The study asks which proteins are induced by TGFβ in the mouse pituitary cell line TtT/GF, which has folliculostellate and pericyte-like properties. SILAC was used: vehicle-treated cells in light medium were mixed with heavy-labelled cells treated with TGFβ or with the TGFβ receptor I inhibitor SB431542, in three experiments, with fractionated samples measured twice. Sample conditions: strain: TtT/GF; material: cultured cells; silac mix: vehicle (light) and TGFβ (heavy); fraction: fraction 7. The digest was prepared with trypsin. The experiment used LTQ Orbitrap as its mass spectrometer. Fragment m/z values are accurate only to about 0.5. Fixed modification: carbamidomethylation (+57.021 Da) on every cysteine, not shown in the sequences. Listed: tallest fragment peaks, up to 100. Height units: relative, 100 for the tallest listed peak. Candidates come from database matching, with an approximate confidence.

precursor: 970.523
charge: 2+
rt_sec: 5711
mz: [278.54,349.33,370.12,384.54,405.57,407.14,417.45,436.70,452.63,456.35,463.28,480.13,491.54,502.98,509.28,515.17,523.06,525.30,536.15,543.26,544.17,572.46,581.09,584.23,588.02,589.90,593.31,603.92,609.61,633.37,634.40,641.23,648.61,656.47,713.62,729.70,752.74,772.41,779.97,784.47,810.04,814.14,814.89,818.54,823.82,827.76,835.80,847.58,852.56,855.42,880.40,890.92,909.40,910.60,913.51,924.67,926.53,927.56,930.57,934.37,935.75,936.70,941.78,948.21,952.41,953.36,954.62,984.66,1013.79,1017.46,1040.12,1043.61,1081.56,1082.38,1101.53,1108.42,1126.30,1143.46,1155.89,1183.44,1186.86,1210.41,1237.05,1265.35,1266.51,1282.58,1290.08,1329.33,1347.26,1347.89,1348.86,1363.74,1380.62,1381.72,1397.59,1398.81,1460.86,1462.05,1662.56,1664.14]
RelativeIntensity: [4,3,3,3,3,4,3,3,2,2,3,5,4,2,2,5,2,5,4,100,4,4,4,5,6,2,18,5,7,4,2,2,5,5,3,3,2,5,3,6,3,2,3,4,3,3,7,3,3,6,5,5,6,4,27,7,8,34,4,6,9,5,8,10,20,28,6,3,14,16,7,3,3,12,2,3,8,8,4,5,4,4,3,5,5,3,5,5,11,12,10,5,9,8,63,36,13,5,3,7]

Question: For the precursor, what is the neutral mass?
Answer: In daltons, 1939.031, from (m/z − 1.00728) × 2.

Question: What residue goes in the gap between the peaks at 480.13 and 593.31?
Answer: The peaks are 113.18 apart, matching leucine or isoleucine (L/I) with residue mass 113.08.

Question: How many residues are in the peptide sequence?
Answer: It contains 18 residues.

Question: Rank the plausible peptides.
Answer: DNHLLGTFDLTGIPPAPR[+6.0201]
P(correct): 98%
Alternative assignments: none in contention

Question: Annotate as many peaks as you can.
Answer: 543.26 [y5]; 656.47 [y6 +I]; 713.62 [y7 +G]; 927.56 [y9 +LT]; 1347.89 [y13]; 1460.86 [y14 +L]; 480.13 [b4]; 593.31 [b5 +L]; 1126.30 [b10]; 1397.59 [b13 +TGI]; 525.30 [y5-H2O]; 463.28 [b4-NH3]; 633.37 [b6-NH3]; 880.40 [b8-H2O]; 1266.51 [b12-H2O]; 1380.62 [b13-NH3]; 544.17 [y5 isotope]; 1348.86 [y13 isotope]; 1381.72 [b13-NH3 isotope]; 1462.05 [y14 isotope]

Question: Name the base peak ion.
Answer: The identity of the m/z 543.26 peak is y5: the last 5 residues (PPAPR), charge 1+.

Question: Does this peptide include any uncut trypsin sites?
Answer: Missed cleavages: none.

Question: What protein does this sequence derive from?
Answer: Endoplasmic reticulum chaperone BiP (Hspa5, P20029), residues 476 to 493.

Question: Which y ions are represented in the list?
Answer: y5, y6, y7, y9, y13 and y14.